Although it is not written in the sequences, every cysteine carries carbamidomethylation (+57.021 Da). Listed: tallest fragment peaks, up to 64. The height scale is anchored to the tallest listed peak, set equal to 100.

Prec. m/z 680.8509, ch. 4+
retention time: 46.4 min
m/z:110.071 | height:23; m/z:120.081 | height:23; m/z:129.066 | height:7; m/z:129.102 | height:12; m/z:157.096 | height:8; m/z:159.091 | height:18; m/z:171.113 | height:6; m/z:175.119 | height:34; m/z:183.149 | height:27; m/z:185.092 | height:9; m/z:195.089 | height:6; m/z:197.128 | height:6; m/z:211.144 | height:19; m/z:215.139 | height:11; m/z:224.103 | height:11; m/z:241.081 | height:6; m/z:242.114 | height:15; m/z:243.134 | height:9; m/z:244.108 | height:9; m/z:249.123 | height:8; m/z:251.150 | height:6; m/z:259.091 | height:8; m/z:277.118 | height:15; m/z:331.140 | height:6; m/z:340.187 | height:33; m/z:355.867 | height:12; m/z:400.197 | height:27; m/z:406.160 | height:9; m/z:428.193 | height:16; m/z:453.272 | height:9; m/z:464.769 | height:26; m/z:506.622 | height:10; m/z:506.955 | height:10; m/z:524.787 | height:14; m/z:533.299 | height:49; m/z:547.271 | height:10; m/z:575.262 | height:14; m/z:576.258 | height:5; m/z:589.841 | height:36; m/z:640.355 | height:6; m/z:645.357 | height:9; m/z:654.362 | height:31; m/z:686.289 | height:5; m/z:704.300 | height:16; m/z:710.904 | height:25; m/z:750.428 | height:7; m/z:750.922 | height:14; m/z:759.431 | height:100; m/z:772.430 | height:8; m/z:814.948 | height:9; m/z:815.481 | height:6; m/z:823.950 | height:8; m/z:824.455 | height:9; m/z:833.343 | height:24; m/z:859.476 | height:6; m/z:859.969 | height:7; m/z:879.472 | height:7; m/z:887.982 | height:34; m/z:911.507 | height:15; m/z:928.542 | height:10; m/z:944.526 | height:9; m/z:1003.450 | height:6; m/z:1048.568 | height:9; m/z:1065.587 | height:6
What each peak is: immonium H 110.071, immonium F 120.081, int GA 129.066, a2 157.096, immonium W 159.091, int LG 171.113, y1 175.119, int PL-CO 183.149, b2 185.092, int HG 195.089, int TL-H2O 197.128, int PL 211.144, int TL 215.139, b3-H2O 224.103, int EE-H2O 241.081, b3 242.114, int EL 243.134, int GW 244.108, int FE-CO 249.123, int IH 251.150, int EE 259.091, int FE 277.118, int SGW 331.140, int EPL 340.187, y10+++ 355.867, a4 400.197, int FEE 406.160, b4 428.193, int PLEI 453.272, y9++ 464.769, y14+++ 506.622, y14+++ isotope 506.955, y10-NH3++ 524.787, y10++ 533.299, b5 575.262, y11++ 589.841, y6-NH3 640.355, y12-H2O++ 645.357, y12++ 654.362, b6-H2O 686.289, b6 704.300, y13++ 710.904, y14-H2O++ 750.428, y14-NH3++ 750.922, y14++ 759.431, y15-H2O++ 814.948, y15++ 823.950, y15++ isotope 824.455, b7 833.343, y16++ 859.476, y16++ isotope 859.969, y17-NH3++ 879.472, y17++ 887.982, y9-NH3 911.507, y18++ 944.526, b9 1003.450, y10-NH3 1048.568, y10 1065.587
Assignment: PSGWFEELGAEPLEIHGTLATGPRR
Match confidence: 99%
Molecular formula: C122H186N34O37 | Error: +1.0 ppm

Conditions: Tandem mass spectra were obtained by HCD. No biological sample was used; the peptides were synthesised.